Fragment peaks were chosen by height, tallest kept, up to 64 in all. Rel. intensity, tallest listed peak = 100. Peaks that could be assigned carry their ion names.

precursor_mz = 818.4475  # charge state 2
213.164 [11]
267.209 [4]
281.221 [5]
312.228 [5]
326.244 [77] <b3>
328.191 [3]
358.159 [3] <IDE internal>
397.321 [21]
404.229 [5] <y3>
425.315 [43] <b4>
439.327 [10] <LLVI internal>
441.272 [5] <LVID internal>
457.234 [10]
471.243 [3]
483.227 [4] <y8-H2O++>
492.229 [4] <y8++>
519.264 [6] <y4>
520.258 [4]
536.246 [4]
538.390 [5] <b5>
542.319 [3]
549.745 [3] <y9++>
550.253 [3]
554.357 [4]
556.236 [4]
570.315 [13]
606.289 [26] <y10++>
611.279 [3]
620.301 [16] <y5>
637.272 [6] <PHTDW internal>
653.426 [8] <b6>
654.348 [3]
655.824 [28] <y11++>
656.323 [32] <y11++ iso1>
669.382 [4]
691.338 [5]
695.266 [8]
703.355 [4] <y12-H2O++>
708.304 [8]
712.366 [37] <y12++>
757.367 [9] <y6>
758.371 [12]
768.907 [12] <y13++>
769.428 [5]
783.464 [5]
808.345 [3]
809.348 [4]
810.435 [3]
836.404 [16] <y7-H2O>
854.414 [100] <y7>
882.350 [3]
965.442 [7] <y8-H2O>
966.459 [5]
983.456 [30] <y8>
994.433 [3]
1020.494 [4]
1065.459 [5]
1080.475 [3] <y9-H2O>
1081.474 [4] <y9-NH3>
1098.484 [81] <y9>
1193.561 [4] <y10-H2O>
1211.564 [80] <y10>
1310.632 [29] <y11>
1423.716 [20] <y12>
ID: VLLVIDEPHTDWAK
ID confidence: high
Elemental formula: C76H118N18O22; Theoretical neutral mass: 1634.8668 Da; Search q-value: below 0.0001; Protein: Synapsin-1 (SYN1, P17600); Residues: 115-128; Protein's organism: Homo sapiens; Measured neutral mass: 1634.880 Da; Residues whose order the peaks leave open: W12-K14

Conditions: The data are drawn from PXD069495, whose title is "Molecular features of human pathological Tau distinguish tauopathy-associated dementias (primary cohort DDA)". The biological material was derived from Homo sapiens. The sample: material: cerebral cortex; clinical group: chronic traumatic encephalopathy; extract: sarkosyl-insoluble fraction. Protease used: trypsin. Acquired on timsTOF Pro.